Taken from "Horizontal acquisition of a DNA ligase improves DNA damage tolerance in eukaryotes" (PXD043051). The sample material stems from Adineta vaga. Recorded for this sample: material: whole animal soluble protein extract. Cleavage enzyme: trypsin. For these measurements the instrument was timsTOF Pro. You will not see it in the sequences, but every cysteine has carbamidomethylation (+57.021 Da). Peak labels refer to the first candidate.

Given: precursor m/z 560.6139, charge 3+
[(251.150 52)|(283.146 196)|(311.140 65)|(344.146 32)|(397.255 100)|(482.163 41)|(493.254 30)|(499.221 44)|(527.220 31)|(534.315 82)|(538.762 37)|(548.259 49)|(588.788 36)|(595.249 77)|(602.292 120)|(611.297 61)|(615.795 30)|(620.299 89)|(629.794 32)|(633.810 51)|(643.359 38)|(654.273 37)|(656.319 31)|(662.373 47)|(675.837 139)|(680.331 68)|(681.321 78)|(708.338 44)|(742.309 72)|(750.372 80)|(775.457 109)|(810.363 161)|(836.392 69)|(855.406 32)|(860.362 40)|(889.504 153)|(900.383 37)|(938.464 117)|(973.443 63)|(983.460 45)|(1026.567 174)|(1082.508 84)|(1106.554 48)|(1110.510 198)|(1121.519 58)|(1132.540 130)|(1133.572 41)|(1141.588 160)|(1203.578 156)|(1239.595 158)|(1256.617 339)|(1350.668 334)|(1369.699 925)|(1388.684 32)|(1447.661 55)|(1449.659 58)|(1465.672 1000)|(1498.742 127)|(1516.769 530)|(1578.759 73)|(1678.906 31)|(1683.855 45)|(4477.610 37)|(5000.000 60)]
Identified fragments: 397.255 y3 +HLK, 534.315 y4 +H, 662.373 y5 +Q, 775.457 y6 +L, 889.504 y7 +N, 1026.567 y8 +H, 1141.588 y9 +D, 1256.617 y10 +D, 1369.699 y11 +I, 1516.769 y12 +F, 311.140 b2 +YF, 654.273 b5 +IDD, 1239.595 y10-NH3, 620.299 y10-NH3++, 1498.742 y12-H2O, 750.372 y12-NH3++, 283.146 a2, 251.150 int. HL, 344.146 int. IDD, 482.163 int. DDHN, 493.254 int. HNLQ
Proposed peptides:
* YFIDDHNLQHHLK	99%
PTMs: none
Elemental formula: C77H110N22O21
Theoretical neutral mass: 1678.8216 Da
Mass error: -1.0 ppm
Matched intensity: 47%
Cleavages seen: 10 of 12
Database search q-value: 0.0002
Measured neutral mass: 1678.820 Da
Residues the ladder does not order: H11-K13